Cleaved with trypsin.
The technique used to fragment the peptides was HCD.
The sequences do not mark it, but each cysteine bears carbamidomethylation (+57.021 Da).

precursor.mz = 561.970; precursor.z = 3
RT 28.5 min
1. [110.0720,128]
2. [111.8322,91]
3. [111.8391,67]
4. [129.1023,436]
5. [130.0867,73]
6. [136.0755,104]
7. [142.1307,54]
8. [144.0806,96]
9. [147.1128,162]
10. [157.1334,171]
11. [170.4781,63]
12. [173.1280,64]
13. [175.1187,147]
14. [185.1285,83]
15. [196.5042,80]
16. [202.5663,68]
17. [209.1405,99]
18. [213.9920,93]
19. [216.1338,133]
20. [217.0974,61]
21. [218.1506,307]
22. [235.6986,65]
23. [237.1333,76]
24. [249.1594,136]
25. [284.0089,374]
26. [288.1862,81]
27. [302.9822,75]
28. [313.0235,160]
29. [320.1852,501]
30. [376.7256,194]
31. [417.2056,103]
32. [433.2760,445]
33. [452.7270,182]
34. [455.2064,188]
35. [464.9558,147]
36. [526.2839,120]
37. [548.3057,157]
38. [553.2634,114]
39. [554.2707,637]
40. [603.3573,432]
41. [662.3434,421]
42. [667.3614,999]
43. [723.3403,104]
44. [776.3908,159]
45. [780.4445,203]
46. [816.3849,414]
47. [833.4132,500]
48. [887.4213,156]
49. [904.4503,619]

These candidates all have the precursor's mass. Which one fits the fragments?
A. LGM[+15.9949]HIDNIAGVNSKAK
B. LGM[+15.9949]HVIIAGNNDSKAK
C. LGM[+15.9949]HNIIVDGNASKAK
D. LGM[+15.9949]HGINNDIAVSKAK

Answer: B, LGM[+15.9949]HVIIAGNNDSKAK. Looking at matched b and y ions, we get 4 for A, 14 for B, 4 for C and 4 for D.

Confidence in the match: very likely, 90%
Peak assignments:
y1 147.1128
y2 218.1506
y4 433.2760
y5 548.3057
y6 662.3434
y7 776.3908
y8 833.4132
y8++ 417.2056
y9 904.4503
y9++ 452.7270
b4 455.2064
b5 554.2707
b6 667.3614
b7 780.4445
y1-H2O 129.1023
y1-NH3 130.0867
y8-NH3 816.3849
y9-NH3 887.4213
b6-CH4SO 603.3573
a5 526.2839
int IA-CO 157.1334
int IA 185.1285
int HV-CO 209.1405
int SK 216.1338
int HV 237.1333
imm(H) 110.0720